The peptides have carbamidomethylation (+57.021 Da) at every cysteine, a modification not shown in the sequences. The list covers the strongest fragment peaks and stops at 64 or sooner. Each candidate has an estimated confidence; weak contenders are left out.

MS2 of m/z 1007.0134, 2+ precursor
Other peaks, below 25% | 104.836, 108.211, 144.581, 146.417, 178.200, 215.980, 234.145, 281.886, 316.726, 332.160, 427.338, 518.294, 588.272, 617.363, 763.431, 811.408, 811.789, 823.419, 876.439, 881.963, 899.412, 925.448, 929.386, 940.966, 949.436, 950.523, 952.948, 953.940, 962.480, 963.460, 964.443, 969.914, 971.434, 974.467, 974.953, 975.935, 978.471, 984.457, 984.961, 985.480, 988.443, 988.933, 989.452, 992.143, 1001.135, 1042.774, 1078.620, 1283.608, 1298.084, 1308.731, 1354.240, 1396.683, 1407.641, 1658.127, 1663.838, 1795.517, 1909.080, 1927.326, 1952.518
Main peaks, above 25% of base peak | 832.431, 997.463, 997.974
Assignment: YSVPEETEKGYIVGNISK
ID confidence: very likely
Modifications: none; Theoretical neutral mass: 2012.0102 Da; Backbone bonds with an ion: 8 of 17; Observed mass: 2012.012 Da; Residues the ladder does not order: Y1-S2, P4-E6, T7-E8, G10-I12, G14-I16, S17-K18
Peak annotations: 234.15 y2+, 518.29 y5+, 617.36 y6+, 950.52 y9+, 1078.62 y10+, 1308.73 y12+, 1663.84 y15+, 832.43 y15++, 881.96 y16++, 1396.68 b12+, 823.42 y15-H2O++, 332.16 b3-H2O+, 925.45 b17-NH3++

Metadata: Sample details: run type: standard. Spectra were acquired by HCD fragmentation. The peptides are synthetic standards.